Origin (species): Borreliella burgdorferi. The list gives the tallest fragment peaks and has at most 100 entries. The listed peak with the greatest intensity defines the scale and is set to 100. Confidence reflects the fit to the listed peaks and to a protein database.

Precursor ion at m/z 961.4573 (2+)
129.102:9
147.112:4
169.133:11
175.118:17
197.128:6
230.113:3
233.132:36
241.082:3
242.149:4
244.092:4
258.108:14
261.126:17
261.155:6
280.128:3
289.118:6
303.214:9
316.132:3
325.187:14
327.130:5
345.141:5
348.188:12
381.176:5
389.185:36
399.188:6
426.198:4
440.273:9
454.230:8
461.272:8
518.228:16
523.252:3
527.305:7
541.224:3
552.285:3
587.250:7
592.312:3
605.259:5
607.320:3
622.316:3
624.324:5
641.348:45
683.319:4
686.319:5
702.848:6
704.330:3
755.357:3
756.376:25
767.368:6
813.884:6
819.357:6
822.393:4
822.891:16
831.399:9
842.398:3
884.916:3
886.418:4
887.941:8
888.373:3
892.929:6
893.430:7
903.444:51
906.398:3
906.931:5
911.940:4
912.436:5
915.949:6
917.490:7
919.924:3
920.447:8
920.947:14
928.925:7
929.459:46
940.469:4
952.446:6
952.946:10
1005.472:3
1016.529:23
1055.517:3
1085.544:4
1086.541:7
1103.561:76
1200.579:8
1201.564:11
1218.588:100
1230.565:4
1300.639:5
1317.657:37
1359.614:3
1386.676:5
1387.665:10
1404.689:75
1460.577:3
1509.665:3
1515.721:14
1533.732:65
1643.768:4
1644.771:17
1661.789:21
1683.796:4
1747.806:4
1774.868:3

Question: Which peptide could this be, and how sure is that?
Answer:
* M[Oxidation]LQESVDSLFDNSHKR (0.99)

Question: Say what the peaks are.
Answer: 175.118 y(1), 197.128 b(2)-CH4SO, 230.113 internal-QE-CO, 233.132 a(2), 242.149 internal-LQ, 258.108 internal-QE, 261.126 b(2), 261.155 internal-LF, 303.214 y(2), 325.187 b(3)-CH4SO, 327.130 internal-QES-H2O, 345.141 internal-QES, 348.188 internal-SLF, 389.185 b(3), 440.273 y(3), 454.230 b(4)-CH4SO, 518.228 b(4), 527.305 y(4), 552.285 y(9)++, 587.250 b(5)-H2O, 605.259 b(5), 624.324 y(5)-NH3, 641.348 y(5), 686.319 b(6)-H2O, 702.848 y(12)++, 704.330 b(6), 755.357 b(7)-CH4SO, 756.376 y(6), 767.368 y(13)++, 819.357 b(7), 822.393 y(14)-H2O++, 822.891 y(14)-NH3++, 831.399 y(14)++, 842.398 b(8)-CH4SO, 886.418 y(7)-NH3, 887.941 y(15)++, 888.373 b(8)-H2O, 903.444 y(7), 929.459 precursor-CH4SO++, 952.446 precursor-H2O++, 952.946 precursor-NH3++, 1016.529 y(8), 1085.544 y(9)-H2O, 1086.541 y(9)-NH3, 1103.561 y(9), 1200.579 y(10)-H2O, 1201.564 y(10)-NH3, 1218.588 y(10), 1300.639 y(11)-NH3, 1317.657 y(11), 1386.676 y(12)-H2O, 1387.665 y(12)-NH3, 1404.689 y(12), 1515.721 y(13)-H2O, 1533.732 y(13), 1643.768 y(14)-H2O, 1644.771 y(14)-NH3, 1661.789 y(14), 1683.796 b(15)-CH4SO, 1747.806 b(15), 1774.868 y(15)

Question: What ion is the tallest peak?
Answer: The peak at m/z 1218.588 comes from y(10), that is, the last 10 residues (DSLFDNSHKR), charge 1+.